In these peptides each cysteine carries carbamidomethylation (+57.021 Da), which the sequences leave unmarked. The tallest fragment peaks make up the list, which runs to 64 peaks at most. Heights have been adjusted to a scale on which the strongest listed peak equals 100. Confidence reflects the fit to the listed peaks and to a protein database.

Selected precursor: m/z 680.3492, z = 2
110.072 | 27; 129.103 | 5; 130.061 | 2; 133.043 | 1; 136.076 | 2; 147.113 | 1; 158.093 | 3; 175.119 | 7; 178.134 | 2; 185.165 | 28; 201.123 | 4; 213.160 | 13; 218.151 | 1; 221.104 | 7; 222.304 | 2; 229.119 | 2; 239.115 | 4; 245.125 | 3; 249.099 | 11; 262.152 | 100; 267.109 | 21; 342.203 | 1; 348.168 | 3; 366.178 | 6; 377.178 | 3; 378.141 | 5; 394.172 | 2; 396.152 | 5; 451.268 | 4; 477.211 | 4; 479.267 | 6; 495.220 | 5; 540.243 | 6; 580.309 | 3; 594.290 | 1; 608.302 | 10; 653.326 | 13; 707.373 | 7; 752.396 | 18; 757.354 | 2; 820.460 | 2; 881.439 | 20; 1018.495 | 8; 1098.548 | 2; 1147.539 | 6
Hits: {"IVEHEVIYDSR": "almost certain"}
Calculated monoisotopic mass: 1358.6830 Da | Precursor error: +0.6 ppm | Source protein: DUF8035 domain-containing protein (SMACR_01312, A0A8S8ZXL7) | Protein's organism: Sordaria macrospora
Peak assignments: Imm-H 110.072, Imm-Y 136.076, y(1)-NH3+ 158.093, y(1)+ 175.119, a(2)+ 185.165, internal-VE-CO 201.123, b(2)+ 213.160, internal-VE 229.119, internal-EH-CO 239.115, y(2)-NH3+ 245.125, internal-EH-H2O 249.099, y(2)+ 262.152, internal-EH 267.109, b(3)+ 342.203, internal-VEH-H2O 348.168, internal-VEH 366.178, y(3)+ 377.178, internal-EHE-H2O 378.141, internal-EHE 396.152, a(4)+ 451.268, b(4)+ 479.267, internal-VEHE 495.220, y(4)+ 540.243, a(5)+ 580.309, b(5)+ 608.302, y(5)+ 653.326, b(6)+ 707.373, y(6)+ 752.396, b(7)+ 820.460, y(7)+ 881.439, y(8)+ 1018.495, b(9)+ 1098.548, y(9)+ 1147.539

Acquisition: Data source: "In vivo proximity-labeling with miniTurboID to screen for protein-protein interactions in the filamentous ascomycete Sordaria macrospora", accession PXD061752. The origin of the sample is Sordaria macrospora. Experimental condition: material: mycelium, biotin affinity-enriched proteins; medium: Biomalt maize medium. Digestion of the proteins employed trypsin. What were the spectra measured on? Q Exactive HF. Fragments with a clear isotope pattern were recalculated as singly charged ions.